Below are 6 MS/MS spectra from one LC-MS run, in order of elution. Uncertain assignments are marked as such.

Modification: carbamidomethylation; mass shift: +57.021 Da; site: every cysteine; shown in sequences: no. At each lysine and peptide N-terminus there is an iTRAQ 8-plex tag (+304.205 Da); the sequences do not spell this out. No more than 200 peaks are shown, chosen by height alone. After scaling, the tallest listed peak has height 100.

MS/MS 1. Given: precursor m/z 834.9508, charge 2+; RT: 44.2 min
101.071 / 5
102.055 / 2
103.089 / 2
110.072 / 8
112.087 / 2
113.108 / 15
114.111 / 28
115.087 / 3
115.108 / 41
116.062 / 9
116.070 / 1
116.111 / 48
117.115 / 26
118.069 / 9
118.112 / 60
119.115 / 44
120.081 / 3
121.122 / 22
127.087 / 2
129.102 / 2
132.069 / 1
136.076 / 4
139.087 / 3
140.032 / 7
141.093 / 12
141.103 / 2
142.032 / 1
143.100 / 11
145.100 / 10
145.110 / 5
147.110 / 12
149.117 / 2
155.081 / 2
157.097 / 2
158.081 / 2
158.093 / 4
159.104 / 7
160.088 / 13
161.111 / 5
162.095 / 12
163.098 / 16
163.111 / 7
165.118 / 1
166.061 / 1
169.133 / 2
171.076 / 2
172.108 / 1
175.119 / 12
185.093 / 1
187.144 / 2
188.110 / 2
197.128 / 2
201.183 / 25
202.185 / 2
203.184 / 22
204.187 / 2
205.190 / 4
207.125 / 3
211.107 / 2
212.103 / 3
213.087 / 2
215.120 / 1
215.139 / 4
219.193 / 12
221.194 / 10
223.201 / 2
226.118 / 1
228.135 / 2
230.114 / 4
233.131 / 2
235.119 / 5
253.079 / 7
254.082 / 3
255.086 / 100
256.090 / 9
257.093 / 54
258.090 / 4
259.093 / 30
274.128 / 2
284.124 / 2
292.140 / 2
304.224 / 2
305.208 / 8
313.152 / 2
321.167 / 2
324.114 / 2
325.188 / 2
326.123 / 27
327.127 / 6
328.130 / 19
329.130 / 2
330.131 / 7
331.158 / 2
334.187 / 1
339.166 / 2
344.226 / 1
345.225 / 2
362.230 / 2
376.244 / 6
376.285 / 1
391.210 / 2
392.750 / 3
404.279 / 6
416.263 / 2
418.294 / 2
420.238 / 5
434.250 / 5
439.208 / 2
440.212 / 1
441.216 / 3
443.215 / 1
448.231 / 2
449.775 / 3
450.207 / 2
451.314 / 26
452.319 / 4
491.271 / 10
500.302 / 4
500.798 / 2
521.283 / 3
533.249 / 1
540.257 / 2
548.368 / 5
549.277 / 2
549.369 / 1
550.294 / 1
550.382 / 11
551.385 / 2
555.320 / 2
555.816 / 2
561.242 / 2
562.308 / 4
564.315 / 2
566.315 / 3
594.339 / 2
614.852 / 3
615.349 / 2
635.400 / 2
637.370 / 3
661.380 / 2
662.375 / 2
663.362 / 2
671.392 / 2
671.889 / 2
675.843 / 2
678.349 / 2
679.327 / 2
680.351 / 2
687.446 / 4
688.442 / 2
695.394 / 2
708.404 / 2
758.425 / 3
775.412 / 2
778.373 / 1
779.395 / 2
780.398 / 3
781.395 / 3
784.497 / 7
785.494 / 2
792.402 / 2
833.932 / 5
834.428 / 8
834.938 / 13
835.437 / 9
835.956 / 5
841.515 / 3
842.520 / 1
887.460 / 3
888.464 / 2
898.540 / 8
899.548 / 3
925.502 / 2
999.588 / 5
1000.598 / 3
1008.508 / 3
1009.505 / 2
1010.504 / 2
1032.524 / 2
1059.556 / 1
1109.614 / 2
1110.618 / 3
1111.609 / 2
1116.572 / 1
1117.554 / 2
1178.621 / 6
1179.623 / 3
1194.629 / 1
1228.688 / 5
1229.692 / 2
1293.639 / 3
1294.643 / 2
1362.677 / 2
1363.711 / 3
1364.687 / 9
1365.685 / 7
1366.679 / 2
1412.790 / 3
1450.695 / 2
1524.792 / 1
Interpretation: ADAVNQEFLTTR 40%
Ions assigned: 101.071 [imm Q], 102.055 [imm E], 112.087 [imm R-NH3], 113.108 [tag reporter], 114.111 [tag reporter], 115.108 [tag reporter], 116.111 [tag reporter], 117.115 [tag reporter], 118.112 [tag reporter], 119.115 [tag reporter], 121.122 [tag reporter], 158.093 [y1-NH3], 175.119 [y1], 376.244 [b1], 491.271 [b2], 562.308 [b3], 637.370 [y5], 661.380 [b4], 775.412 [b5], 834.938 [precursor++], 835.437 [precursor++ 13C], 1008.508 [y8], 1009.505 [y8 13C], 1010.504 [y8 13C2], 1032.524 [b7], 1178.621 [y10], 1179.623 [y10 13C], 1293.639 [y11], 1294.643 [y11 13C]

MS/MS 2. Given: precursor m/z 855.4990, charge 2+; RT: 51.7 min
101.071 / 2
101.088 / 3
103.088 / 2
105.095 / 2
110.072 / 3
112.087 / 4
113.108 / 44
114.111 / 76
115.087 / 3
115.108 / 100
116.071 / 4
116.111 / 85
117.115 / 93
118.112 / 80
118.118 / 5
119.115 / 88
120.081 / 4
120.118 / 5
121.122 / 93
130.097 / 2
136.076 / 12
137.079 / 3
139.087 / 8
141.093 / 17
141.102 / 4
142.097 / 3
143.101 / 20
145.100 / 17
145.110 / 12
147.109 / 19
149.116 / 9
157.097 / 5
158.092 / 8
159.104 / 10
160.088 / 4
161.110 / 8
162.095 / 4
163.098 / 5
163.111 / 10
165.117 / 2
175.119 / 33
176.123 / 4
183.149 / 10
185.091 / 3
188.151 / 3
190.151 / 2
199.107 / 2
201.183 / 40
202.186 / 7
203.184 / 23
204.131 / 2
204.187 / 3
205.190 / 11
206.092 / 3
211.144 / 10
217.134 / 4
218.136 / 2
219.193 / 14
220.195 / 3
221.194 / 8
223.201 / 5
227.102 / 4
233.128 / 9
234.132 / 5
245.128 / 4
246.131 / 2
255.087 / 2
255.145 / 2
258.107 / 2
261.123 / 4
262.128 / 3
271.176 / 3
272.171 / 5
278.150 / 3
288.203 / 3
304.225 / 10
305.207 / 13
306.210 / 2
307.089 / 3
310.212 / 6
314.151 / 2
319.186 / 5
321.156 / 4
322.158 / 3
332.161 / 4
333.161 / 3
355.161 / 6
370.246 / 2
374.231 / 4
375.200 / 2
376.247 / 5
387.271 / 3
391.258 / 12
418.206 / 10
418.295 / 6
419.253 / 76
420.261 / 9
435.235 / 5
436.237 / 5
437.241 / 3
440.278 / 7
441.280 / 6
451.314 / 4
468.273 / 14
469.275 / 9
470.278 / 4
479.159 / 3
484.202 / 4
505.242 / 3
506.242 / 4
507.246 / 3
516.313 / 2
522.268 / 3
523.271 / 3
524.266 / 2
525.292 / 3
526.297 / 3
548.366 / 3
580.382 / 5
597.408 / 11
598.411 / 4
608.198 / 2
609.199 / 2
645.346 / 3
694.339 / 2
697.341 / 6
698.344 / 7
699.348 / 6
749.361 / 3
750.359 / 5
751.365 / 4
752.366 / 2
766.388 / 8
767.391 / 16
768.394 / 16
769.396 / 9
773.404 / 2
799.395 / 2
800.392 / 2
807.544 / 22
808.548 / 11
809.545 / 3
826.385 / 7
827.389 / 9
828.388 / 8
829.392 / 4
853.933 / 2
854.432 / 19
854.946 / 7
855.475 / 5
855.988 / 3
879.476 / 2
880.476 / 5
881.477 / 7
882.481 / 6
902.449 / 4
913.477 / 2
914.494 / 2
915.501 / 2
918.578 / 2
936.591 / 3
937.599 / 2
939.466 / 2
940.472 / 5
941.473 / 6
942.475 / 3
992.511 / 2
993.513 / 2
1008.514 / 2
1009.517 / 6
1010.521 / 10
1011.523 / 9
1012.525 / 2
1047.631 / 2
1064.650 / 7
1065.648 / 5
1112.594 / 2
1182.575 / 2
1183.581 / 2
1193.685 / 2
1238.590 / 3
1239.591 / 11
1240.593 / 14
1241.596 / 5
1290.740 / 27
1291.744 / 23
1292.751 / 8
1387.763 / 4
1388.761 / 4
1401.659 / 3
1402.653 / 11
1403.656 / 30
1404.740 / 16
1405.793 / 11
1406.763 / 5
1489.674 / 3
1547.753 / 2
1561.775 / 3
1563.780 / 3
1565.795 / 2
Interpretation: NPEQEPIPIVLR via the M+1 peak 99%
Cleavages seen: 9 of 11
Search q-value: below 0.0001
From protein: Rho GTPase-activating protein 1 (ARHGAP1, Q07960)
Location: 253-264
Organism: Homo sapiens
Ions assigned: 101.071 [imm Q], 112.087 [imm R-NH3], 113.108 [tag reporter], 114.111 [tag reporter], 115.108 [tag reporter], 116.111 [tag reporter], 117.115 [tag reporter], 118.112 [tag reporter], 118.118 [tag reporter], 119.115 [tag reporter], 120.118 [tag reporter], 121.122 [tag reporter], 158.092 [y1-NH3], 175.119 [y1], 176.123 [y1 13C], 271.176 [y2-NH3], 288.203 [y2], 310.212 [int PIV], 355.161 [int PEQ], 370.246 [y3-NH3], 387.271 [y3], 391.258 [a1], 419.253 [b1], 420.261 [b1 13C], 437.241 [int EPIP], 484.202 [int PEQE], 516.313 [b2], 580.382 [y5-NH3], 597.408 [y5], 598.411 [y5 13C], 645.346 [b3], 694.339 [int PEQEPI], 773.404 [b4], 807.544 [y7], 808.548 [y7 13C], 809.545 [y7 13C2], 902.449 [b5], 918.578 [y8-H2O], 936.591 [y8], 937.599 [y8 13C], 1064.650 [y9], 1065.648 [y9 13C], 1112.594 [b7], 1193.685 [y10], 1290.740 [y11], 1291.744 [y11 13C], 1292.751 [y11 13C2]

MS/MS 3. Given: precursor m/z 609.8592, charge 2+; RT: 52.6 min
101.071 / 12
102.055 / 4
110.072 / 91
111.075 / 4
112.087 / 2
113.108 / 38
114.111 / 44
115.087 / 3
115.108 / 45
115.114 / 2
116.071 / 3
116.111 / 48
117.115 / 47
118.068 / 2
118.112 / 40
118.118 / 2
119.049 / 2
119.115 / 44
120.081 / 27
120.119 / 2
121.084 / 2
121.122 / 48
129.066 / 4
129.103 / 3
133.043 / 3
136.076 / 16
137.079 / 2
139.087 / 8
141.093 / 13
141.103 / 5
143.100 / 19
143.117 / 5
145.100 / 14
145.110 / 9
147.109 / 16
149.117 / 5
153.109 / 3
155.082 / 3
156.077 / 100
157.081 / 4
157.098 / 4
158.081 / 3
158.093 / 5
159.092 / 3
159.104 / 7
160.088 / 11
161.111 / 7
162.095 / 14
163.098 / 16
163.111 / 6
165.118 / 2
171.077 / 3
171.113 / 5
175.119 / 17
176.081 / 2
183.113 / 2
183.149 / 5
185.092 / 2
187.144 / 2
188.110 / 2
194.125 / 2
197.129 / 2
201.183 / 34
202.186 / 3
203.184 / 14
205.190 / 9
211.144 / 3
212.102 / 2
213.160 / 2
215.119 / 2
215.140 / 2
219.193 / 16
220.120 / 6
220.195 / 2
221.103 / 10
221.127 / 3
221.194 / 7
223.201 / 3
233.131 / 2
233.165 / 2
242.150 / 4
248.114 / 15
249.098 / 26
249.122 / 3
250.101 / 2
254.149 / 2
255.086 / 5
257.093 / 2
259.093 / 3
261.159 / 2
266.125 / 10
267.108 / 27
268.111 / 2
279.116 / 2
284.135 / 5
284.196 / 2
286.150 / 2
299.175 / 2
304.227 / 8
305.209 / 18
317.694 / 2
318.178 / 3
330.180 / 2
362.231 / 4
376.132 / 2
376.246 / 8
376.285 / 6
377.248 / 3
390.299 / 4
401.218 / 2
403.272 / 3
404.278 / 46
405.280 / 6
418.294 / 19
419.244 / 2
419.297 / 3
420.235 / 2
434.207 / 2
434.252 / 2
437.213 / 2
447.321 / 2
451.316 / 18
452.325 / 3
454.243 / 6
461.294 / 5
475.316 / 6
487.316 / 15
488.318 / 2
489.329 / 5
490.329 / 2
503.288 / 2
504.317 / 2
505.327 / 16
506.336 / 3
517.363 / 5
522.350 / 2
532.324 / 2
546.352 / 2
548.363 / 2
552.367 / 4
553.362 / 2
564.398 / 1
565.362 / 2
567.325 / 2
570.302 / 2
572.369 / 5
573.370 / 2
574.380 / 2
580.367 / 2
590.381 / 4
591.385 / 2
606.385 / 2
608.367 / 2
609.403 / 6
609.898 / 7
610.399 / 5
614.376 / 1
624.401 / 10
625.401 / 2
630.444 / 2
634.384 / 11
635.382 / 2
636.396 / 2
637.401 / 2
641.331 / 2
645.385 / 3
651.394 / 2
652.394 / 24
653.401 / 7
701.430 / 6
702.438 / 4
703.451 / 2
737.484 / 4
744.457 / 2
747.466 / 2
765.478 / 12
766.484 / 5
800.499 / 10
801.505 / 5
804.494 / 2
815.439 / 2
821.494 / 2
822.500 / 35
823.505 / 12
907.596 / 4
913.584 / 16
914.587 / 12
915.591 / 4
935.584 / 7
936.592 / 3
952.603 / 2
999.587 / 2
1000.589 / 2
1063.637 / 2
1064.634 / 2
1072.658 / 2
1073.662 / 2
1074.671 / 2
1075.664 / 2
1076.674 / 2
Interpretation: VTFLGLQH 99%
Mass error: -3.0 ppm
Cleavages seen: 7 of 7
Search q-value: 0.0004
From protein: Lactadherin (MFGE8, Q08431)
Location: 93-100
Organism: Homo sapiens
Termini: one end was not made by the enzyme
Ions assigned: 101.071 [imm Q], 110.072 [imm H], 111.075 [imm H 13C], 113.108 [tag reporter], 114.111 [tag reporter], 115.108 [tag reporter], 115.114 [tag reporter], 116.111 [tag reporter], 117.115 [tag reporter], 118.112 [tag reporter], 118.118 [tag reporter], 119.115 [tag reporter], 120.119 [tag reporter], 121.122 [tag reporter], 143.117 [int LG-CO], 156.077 [y1], 157.081 [y1 13C], 171.113 [int LG], 221.127 [int TF-CO], 233.165 [int FL-CO], 242.150 [int LQ], 249.122 [int TF], 261.159 [int FL], 266.125 [y2-H2O], 267.108 [y2-NH3], 268.111 [y2-NH3 13C], 284.135 [y2], 284.196 [int LGL], 305.209 [intact tag], 318.178 [int FLG], 376.285 [a1], 404.278 [b1], 405.280 [b1 13C], 437.213 [y4-NH3], 454.243 [y4], 487.316 [b2-H2O], 488.318 [b2-H2O 13C], 505.327 [b2], 506.336 [b2 13C], 567.325 [y5], 624.401 [a3], 625.401 [a3 13C], 634.384 [b3-H2O], 635.382 [b3-H2O 13C], 652.394 [b3], 653.401 [b3 13C], 737.484 [a4], 747.466 [b4-H2O], 765.478 [b4], 766.484 [b4 13C], 804.494 [b5-H2O], 815.439 [y7], 822.500 [b5], 823.505 [b5 13C], 935.584 [b6], 936.592 [b6 13C], 1063.637 [b7], 1064.634 [b7 13C]

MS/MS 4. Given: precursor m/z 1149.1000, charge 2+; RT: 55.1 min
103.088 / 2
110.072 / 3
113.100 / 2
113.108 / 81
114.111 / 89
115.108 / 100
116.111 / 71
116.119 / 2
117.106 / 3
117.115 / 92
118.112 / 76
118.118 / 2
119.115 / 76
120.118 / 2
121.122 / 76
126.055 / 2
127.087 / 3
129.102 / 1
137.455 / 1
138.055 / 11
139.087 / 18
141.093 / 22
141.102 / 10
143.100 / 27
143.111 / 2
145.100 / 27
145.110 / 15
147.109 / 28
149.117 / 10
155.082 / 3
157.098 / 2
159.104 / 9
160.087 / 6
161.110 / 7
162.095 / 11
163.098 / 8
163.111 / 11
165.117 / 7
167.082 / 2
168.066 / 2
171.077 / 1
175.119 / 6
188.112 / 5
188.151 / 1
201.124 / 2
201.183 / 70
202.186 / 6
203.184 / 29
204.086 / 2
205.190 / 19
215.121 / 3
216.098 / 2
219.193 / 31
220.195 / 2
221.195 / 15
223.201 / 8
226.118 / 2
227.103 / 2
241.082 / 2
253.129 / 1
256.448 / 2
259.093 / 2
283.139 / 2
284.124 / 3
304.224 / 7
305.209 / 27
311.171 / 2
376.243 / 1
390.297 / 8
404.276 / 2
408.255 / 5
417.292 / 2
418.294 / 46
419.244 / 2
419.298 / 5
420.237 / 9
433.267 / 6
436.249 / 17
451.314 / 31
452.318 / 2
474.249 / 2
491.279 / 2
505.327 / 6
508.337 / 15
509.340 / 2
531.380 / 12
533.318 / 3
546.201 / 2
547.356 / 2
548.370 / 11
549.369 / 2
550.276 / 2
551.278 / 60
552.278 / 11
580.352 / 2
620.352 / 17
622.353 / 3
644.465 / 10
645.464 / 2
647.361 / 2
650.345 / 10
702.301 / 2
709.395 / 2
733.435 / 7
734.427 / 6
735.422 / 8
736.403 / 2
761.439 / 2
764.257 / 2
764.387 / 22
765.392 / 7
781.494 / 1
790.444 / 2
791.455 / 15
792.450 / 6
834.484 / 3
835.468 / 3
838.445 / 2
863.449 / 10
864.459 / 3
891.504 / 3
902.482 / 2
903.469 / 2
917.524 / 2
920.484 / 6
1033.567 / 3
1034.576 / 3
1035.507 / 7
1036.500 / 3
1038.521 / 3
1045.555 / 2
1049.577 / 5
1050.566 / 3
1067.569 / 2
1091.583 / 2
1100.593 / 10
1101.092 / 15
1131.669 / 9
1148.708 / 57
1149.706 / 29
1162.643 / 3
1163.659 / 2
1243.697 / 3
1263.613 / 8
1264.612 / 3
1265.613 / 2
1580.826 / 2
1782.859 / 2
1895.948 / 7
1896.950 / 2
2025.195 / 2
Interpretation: MDVNVGDIDIEGPEGK via the M+1 peak 99%
Cleavages seen: 12 of 15
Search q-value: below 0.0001
From protein: Neuroblast differentiation-associated protein AHNAK (AHNAK, Q09666)
Location: 1620-1635
Organism: Homo sapiens
Ions assigned: 113.108 [tag reporter], 114.111 [tag reporter], 115.108 [tag reporter], 116.111 [tag reporter], 116.119 [tag reporter], 117.106 [tag reporter], 117.115 [tag reporter], 118.112 [tag reporter], 118.118 [tag reporter], 119.115 [tag reporter], 120.118 [tag reporter], 121.122 [tag reporter], 284.124 [int EGP], 305.209 [intact tag], 408.255 [a1], 436.249 [b1], 451.314 [y1], 452.318 [y1 13C], 508.337 [y2], 509.340 [y2 13C], 551.278 [b2], 552.278 [b2 13C], 620.352 [y3-NH3], 622.353 [a3], 650.345 [b3], 734.427 [y4], 764.387 [b4], 765.392 [b4 13C], 791.455 [y5], 863.449 [b5], 864.459 [b5 13C], 902.482 [b6-H2O], 903.469 [b6-NH3], 920.484 [b6], 1033.567 [y7], 1034.576 [y7 13C], 1035.507 [b7], 1243.697 [y9-H2O], 1263.613 [b9], 1264.612 [b9 13C], 1265.613 [b9 13C2]

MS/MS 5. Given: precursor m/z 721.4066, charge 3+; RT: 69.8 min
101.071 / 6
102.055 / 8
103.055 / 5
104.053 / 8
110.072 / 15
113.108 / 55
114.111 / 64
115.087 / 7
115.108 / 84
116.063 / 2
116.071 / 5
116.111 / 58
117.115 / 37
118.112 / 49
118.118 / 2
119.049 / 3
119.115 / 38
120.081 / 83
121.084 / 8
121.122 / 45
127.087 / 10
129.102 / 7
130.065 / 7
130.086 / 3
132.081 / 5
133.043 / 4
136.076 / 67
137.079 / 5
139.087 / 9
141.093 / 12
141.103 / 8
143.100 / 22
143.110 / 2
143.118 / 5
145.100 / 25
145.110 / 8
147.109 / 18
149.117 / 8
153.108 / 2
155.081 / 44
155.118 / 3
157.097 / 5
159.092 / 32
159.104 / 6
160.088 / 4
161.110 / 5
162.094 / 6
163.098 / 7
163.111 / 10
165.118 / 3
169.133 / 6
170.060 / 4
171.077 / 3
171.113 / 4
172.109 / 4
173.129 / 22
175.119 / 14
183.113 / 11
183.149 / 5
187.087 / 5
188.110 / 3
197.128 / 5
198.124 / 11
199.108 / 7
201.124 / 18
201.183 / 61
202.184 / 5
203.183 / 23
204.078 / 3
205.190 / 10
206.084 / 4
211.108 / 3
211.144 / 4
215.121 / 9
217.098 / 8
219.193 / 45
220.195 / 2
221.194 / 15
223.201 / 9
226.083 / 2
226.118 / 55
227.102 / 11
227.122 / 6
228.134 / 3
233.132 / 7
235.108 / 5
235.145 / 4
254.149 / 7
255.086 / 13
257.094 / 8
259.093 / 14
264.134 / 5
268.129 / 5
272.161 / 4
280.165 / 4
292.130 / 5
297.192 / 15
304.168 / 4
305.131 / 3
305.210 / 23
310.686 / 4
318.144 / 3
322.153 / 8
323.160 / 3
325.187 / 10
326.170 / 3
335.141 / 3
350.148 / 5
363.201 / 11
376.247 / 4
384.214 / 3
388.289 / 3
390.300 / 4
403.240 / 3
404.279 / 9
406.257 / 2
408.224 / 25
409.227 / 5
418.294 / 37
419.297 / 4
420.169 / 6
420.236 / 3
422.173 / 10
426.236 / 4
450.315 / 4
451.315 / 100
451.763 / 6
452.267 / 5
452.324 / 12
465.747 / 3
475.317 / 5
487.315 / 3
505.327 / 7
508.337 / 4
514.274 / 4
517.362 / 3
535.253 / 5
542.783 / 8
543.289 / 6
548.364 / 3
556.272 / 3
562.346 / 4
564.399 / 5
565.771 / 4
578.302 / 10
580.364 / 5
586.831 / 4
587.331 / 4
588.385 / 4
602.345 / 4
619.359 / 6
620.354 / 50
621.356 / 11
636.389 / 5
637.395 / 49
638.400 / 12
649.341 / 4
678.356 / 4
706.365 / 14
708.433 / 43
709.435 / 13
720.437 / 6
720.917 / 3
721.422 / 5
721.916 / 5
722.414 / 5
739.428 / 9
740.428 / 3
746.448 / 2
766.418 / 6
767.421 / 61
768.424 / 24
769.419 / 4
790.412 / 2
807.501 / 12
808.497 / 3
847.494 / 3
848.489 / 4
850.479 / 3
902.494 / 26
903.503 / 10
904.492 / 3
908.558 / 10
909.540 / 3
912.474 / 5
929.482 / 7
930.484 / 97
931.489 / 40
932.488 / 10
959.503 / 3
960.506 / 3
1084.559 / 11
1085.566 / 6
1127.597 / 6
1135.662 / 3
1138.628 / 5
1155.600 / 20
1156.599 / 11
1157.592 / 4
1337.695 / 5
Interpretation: ISDFYPGAVTVAWK 99%
Mass error: -2.5 ppm
Cleavages seen: 11 of 13
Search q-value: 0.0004
Termini: one end was not made by the enzyme
Ions assigned: 113.108 [tag reporter], 114.111 [tag reporter], 115.108 [tag reporter], 116.111 [tag reporter], 117.115 [tag reporter], 118.112 [tag reporter], 118.118 [tag reporter], 119.115 [tag reporter], 121.122 [tag reporter], 136.076 [imm Y], 137.079 [imm Y 13C], 159.092 [imm W], 226.118 [int PGA], 227.122 [int PGA 13C], 228.134 [int GAV], 254.149 [int AVT-H2O], 272.161 [int AVT], 305.210 [intact tag], 310.686 [y2-NH3++], 318.144 [int YPG], 325.187 [int PGAV], 390.300 [a1], 418.294 [b1], 419.297 [b1 13C], 426.236 [int PGAVT], 451.315 [y1], 487.315 [b2-H2O], 505.327 [b2], 602.345 [b3-H2O], 620.354 [b3], 621.356 [b3 13C], 637.395 [y2], 638.400 [y2 13C], 708.433 [y3], 709.435 [y3 13C], 739.428 [a4], 740.428 [a4 13C], 767.421 [b4], 768.424 [b4 13C], 807.501 [y4], 808.497 [y4 13C], 902.494 [a5], 903.503 [a5 13C], 912.474 [b5-H2O], 930.484 [b5], 931.489 [b5 13C], 932.488 [b5 13C2], 1084.559 [b7], 1085.566 [b7 13C], 1127.597 [a8], 1155.600 [b8], 1156.599 [b8 13C], 1337.695 [b10-H2O]

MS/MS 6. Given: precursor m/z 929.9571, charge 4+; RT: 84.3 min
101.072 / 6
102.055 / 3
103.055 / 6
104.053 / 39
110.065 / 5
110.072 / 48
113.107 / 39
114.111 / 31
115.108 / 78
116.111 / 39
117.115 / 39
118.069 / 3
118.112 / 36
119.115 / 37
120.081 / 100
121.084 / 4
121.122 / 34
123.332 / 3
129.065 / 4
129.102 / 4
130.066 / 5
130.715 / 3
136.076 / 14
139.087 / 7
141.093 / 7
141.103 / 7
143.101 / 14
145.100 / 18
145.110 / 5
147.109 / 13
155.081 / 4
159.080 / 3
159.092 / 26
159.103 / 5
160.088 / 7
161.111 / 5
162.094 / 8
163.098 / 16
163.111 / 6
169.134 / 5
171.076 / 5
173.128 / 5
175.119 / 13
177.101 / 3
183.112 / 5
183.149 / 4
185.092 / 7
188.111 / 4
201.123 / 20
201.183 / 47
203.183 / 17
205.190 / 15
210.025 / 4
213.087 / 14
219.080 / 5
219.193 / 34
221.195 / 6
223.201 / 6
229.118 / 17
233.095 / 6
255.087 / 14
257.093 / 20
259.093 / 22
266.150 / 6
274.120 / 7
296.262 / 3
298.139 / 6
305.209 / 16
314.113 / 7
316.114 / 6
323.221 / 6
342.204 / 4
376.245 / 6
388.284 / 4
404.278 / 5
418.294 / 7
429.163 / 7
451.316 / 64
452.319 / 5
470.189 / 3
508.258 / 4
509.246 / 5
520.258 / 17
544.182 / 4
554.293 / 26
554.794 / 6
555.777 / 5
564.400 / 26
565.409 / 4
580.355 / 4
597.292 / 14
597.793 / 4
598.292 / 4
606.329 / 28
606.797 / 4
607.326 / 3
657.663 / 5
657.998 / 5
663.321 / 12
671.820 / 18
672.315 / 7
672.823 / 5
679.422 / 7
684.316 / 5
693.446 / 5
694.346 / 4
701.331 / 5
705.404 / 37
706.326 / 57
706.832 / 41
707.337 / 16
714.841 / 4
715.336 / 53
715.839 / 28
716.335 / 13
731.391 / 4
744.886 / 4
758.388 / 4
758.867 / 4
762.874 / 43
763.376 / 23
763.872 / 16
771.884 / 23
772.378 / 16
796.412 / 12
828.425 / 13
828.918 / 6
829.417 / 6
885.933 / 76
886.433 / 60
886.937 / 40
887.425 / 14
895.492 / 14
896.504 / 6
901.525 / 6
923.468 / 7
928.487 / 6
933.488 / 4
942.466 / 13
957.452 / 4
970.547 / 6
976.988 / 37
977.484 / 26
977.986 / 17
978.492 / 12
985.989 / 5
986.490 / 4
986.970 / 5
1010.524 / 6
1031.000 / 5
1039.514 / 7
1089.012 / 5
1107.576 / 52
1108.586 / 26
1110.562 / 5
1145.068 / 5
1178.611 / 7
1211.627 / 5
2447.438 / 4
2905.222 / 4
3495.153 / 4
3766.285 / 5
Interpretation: YRGDQDATMSILDISMMTGFAPDTDDLK via the M+1 peak 99%
Cleavages seen: 17 of 27
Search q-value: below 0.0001
From protein: Complement C3 (C3, P01024)
Location: 1392-1419
Organism: Homo sapiens
Ions assigned: 101.072 [imm Q], 104.053 [imm M], 113.107 [tag reporter], 114.111 [tag reporter], 115.108 [tag reporter], 116.111 [tag reporter], 117.115 [tag reporter], 118.112 [tag reporter], 119.115 [tag reporter], 121.122 [tag reporter], 136.076 [imm Y], 173.128 [int SI-CO], 183.112 [int SI-H2O], 185.092 [int PD-CO], 201.123 [int SI], 213.087 [int PD], 219.080 [int MS], 229.118 [int LD], 233.095 [int TM], 305.209 [intact tag], 429.163 [int PDTD], 451.316 [y1], 452.319 [y1 13C], 520.258 [b6++], 554.293 [y7++], 554.794 [y7++ 13C], 555.777 [b7++], 564.400 [y2], 565.409 [y2 13C], 597.292 [b8-H2O++], 597.793 [b8-H2O++ 13C], 598.292 [b8-H2O++ 13C2], 671.820 [b9++], 679.422 [y3], 706.326 [b10-H2O++], 706.832 [b10-H2O++ 13C], 707.337 [b10-H2O++ 13C2], 715.336 [b10++], 715.839 [b10++ 13C], 716.335 [b10++ 13C2], 762.874 [b11-H2O++], 763.376 [b11-H2O++ 13C], 763.872 [b11-H2O++ 13C2], 771.884 [b11++], 772.378 [b11++ 13C], 796.412 [b4], 828.425 [b12++], 885.933 [b13++], 886.433 [b13++ 13C], 886.937 [b13++ 13C2], 895.492 [y5], 896.504 [y5 13C], 942.466 [b14++], 976.988 [b15-H2O++], 977.484 [b15-H2O++ 13C], 977.986 [b15-H2O++ 13C2], 978.492 [b15-H2O++ 13C3], 985.989 [b15++], 986.490 [b15++ 13C], 1010.524 [y6], 1031.000 [y16++], 1039.514 [b6], 1107.576 [y7], 1108.586 [y7 13C], 1110.562 [b7], 1178.611 [y8]

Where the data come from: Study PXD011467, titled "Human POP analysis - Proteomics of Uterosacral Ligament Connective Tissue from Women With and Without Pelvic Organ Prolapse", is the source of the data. Sample organism: Homo sapiens. Sample details: material: uterosacral ligament connective tissue. Cleaved with trypsin. Measurements were performed with Q Exactive as the instrument.